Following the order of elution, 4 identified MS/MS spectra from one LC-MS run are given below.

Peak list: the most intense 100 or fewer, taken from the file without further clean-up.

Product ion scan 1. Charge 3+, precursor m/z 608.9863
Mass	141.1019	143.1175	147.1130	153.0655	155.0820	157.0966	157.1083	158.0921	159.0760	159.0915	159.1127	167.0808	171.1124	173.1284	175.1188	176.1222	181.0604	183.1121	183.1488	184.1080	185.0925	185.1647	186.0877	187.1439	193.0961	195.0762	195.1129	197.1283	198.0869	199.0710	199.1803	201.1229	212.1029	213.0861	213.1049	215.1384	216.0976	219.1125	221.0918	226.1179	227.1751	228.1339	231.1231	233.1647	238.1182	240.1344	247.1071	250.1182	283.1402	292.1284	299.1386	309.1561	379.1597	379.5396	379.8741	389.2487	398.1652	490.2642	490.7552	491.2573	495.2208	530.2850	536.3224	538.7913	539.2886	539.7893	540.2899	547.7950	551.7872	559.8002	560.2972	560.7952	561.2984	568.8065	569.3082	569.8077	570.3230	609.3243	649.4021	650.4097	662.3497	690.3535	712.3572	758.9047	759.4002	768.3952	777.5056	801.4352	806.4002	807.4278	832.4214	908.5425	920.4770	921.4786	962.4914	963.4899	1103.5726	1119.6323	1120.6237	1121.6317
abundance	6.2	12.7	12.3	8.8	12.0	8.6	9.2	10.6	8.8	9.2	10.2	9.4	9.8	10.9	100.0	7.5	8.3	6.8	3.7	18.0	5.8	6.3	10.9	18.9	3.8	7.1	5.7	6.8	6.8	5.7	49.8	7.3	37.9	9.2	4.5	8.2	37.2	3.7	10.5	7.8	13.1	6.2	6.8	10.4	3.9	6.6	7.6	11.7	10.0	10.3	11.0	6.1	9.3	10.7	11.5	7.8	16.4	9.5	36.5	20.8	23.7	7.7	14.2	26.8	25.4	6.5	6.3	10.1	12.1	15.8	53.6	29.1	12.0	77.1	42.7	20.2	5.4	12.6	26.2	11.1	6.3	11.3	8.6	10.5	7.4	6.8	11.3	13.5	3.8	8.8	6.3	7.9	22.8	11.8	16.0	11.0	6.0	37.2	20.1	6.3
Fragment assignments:
y1 +R	175.12
y3 +TI	389.25
y4 +F	536.32
y5 +L	649.40
y6 +K	777.51
y7 +M	908.54
y9 +PN	1119.63
y13²⁺	758.90
y14²⁺ +P	807.43
b2 +NP	212.10
b3 +P	309.16
y1-H2O	157.11
y1-NH3	158.09
b2-NH3	195.08
b3-NH3	292.13
a2	184.11
internal PNA	283.14
internal PNAD	398.17
internal PPNAD	495.22
y1 isotope	176.12
b2 isotope	213.10
y5 isotope	650.41
y13²⁺ isotope	759.40
Best hit: NPPPNADPNMKLFTIR
Probability correct: 0.99
Modified residues: none | Elemental formula: C81H129N23O23S | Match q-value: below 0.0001

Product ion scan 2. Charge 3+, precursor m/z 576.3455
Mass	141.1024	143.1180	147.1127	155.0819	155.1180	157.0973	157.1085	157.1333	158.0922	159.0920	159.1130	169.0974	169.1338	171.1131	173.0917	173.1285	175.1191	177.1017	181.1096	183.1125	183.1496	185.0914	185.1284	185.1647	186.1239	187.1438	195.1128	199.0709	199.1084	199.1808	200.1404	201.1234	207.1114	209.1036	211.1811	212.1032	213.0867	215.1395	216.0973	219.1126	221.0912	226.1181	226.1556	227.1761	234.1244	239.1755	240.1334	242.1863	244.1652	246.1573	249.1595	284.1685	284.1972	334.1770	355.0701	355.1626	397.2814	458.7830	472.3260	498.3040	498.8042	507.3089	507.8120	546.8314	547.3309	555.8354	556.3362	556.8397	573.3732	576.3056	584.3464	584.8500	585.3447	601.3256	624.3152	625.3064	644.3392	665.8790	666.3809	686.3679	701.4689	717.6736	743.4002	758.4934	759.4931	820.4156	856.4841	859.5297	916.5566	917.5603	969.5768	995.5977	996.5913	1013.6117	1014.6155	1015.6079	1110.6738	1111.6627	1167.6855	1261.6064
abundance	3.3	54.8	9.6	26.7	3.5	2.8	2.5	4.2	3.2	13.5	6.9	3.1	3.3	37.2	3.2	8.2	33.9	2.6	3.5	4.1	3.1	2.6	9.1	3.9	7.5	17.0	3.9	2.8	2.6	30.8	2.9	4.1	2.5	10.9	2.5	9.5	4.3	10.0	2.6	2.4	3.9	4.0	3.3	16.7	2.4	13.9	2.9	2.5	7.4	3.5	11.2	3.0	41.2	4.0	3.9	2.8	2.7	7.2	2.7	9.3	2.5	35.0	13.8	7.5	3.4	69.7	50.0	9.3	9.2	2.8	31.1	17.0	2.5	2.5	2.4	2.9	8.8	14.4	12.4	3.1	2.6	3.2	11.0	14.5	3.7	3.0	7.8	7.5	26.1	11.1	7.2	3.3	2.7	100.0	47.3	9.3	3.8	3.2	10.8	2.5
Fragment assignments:
y1 +R	175.12
y2 +A	246.16
y4 +LI	472.33
y5 +T	573.37
y6 +K	701.47
y7 +G	758.49
y8 +T	859.53
y9 +G	916.56
y9²⁺	458.78
y10 +P	1013.61
y10²⁺	507.31
y11 +P	1110.67
y11²⁺	555.84
y12 +G	1167.69
y12²⁺	584.35
y13²⁺ +Y	665.88
b2 +GI	171.11
b3 +L	284.20
b4 +L	397.28
y1-H2O	157.11
y1-NH3	158.09
y10-H2O	995.60
y10-H2O²⁺	498.30
y11-H2O²⁺	546.83
a2	143.12
internal GP	155.08
internal IA-CO	157.13
internal IA	185.13
internal GK	186.12
internal TL-CO	187.14
internal PP	195.11
internal IL-CO	199.18
internal TL	215.14
internal GTG	216.10
internal YG	221.09
internal IL	227.18
internal LYG	334.18
y10-H2O²⁺ isotope	498.80
y10²⁺ isotope	507.81
y11-H2O²⁺ isotope	547.33
y11²⁺ isotope	556.34
y11²⁺ 2nd isotope	556.84
y12²⁺ isotope	584.85
y13²⁺ isotope	666.38
y7 isotope	759.49
y9 isotope	917.56
y10 isotope	1014.62
Best hit: GILLYGPPGTGKTLIAR
Probability correct: 0.99
Modified residues: none | Elemental formula: C80H135N21O21 | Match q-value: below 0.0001

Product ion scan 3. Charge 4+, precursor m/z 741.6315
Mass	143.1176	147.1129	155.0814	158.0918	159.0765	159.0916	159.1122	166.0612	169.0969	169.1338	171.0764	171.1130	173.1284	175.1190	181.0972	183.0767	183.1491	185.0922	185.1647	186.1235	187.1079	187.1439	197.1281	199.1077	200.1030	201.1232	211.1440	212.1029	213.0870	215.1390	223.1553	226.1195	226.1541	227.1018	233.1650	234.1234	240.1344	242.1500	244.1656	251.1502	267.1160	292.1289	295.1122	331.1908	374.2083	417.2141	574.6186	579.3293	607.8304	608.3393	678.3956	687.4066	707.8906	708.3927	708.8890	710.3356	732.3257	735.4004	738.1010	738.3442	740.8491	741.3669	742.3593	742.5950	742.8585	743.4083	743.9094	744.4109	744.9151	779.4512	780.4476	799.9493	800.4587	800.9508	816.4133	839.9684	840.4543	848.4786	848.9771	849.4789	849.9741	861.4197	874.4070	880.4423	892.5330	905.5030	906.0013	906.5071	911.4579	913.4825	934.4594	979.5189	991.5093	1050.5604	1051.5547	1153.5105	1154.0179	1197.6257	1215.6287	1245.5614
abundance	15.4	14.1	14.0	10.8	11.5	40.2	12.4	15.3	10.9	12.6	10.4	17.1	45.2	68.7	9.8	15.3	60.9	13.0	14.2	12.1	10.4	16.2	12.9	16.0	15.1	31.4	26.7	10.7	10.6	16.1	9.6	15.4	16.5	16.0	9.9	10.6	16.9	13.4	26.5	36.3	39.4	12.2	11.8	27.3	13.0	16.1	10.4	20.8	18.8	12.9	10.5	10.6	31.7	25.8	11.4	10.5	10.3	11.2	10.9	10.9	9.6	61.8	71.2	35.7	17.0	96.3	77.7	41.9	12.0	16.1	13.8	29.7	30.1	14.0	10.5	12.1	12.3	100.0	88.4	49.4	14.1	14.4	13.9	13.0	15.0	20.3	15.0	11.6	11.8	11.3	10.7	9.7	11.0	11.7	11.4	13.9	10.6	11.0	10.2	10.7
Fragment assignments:
y1 +R	175.12
y10²⁺	607.83
y12²⁺ +SI	707.89
y13²⁺ +A	743.41
y14²⁺ +I	799.95
y15²⁺ +P	848.48
y16²⁺ +N	905.50
b2 +MY	295.11
y1-NH3	158.09
y8-NH3	979.52
y9-NH3	1050.56
y10-NH3	1197.63
y15-NH3²⁺	839.97
a2	267.12
internal GLA	242.15
immonium W	159.09
y12²⁺ isotope	708.39
y12²⁺ 2nd isotope	708.89
y13²⁺ isotope	743.91
y13²⁺ 2nd isotope	744.41
y13²⁺ 3rd isotope	744.92
y15²⁺ isotope	848.98
y15²⁺ 2nd isotope	849.48
y15²⁺ 3rd isotope	849.97
y16²⁺ isotope	906.00
y16²⁺ 2nd isotope	906.51
y9-NH3 isotope	1051.55
Best hit: MYQKGQETSTNPIASIFAWTRGLAHR
Probability correct: 0.90
Modified residues: none | Elemental formula: C131H203N39O38S | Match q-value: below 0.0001

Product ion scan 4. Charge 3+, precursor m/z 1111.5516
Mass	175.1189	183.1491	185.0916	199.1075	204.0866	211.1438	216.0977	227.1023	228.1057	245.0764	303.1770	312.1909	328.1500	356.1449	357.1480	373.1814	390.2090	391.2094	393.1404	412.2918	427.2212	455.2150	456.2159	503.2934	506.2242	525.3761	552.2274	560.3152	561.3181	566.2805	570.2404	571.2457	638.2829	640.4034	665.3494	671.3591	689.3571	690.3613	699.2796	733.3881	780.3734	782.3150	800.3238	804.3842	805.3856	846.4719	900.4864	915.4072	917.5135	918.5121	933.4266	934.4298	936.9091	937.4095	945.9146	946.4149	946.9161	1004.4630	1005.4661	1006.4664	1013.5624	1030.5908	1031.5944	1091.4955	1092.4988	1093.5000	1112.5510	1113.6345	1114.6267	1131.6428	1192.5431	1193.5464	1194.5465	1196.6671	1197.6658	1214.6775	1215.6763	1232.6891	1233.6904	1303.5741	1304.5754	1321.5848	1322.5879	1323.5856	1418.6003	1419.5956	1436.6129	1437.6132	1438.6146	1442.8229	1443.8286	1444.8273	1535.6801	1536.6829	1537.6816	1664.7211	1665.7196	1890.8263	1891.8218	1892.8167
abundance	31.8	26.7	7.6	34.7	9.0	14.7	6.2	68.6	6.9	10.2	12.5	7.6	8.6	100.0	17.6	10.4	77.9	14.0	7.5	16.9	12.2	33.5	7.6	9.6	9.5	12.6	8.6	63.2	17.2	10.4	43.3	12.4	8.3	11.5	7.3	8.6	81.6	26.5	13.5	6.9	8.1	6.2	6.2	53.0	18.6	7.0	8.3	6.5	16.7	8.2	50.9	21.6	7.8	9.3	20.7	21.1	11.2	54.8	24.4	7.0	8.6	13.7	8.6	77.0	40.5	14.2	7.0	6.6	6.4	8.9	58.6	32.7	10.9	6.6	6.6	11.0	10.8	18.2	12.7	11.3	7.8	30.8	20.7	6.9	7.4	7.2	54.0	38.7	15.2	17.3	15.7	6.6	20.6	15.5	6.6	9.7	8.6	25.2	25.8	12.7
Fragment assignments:
y1 +R	175.12
y2 +Q	303.18
y3 +S	390.21
y4 +I	503.29
y5 +G	560.32
y6 +E	689.36
y7 +D	804.38
y8 +E	933.43
y9 +A	1004.46
y10 +S	1091.50
y11 +T	1192.54
y12 +E	1321.58
y13 +D	1436.61
y14 +V	1535.68
y15 +E	1664.72
y17 +PE	1890.83
y17²⁺	945.91
b4	412.29
b5 +L	525.38
b6 +D	640.40
b8 +NY	917.51
b9 +L	1030.59
b10 +T	1131.64
b11 +T	1232.69
b13 +PL	1442.82
y3-NH3	373.18
y12-H2O	1303.57
y13-H2O	1418.60
y17-H2O²⁺	936.91
b6-NH3²⁺	312.19
b8-NH3	900.49
b9-NH3	1013.56
b10-H2O	1113.63
b11-H2O	1214.68
internal PL-CO	183.15
internal TP	199.11
internal PL	211.14
internal SQ	216.10
internal PE	227.10
internal DE	245.08
internal PEE	356.14
internal DNY	393.14
internal PEEV	455.22
internal LDNY	506.22
internal PLPEE	566.28
internal PEEVD	570.24
internal PLPEEV	665.35
internal PEEVDE	699.28
internal PE isotope	228.11
internal PEE isotope	357.15
y3 isotope	391.21
internal PEEV isotope	456.22
y5 isotope	561.32
internal PEEVD isotope	571.25
y6 isotope	690.36
y7 isotope	805.39
b8 isotope	918.51
y8 isotope	934.43
y17-H2O²⁺ isotope	937.41
y17²⁺ isotope	946.41
y17²⁺ 2nd isotope	946.92
y9 isotope	1005.47
y9 2nd isotope	1006.47
b9 isotope	1031.59
y10 isotope	1092.50
y10 2nd isotope	1093.50
y11 isotope	1193.55
y11 2nd isotope	1194.55
b11-H2O isotope	1215.68
b11 isotope	1233.69
y12-H2O isotope	1304.58
y12 isotope	1322.59
y12 2nd isotope	1323.59
y13-H2O isotope	1419.60
y13 isotope	1437.61
y13 2nd isotope	1438.61
b13 isotope	1443.83
b13 2nd isotope	1444.83
y14 isotope	1536.68
y14 2nd isotope	1537.68
y15 isotope	1665.72
y17 isotope	1891.82
y17 2nd isotope	1892.82
Best hit: ALKVLDNYLTTPLPEEVDETSAEDEGISQR
Probability correct: 0.99
Modified residues: none | Elemental formula: C143H230N36O55 | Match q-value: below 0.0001

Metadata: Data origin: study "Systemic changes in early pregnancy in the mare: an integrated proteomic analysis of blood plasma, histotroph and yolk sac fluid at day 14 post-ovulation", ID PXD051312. Organism: Equus caballus. The proteins had been digested by trypsin. Fragmentation was carried out by HCD.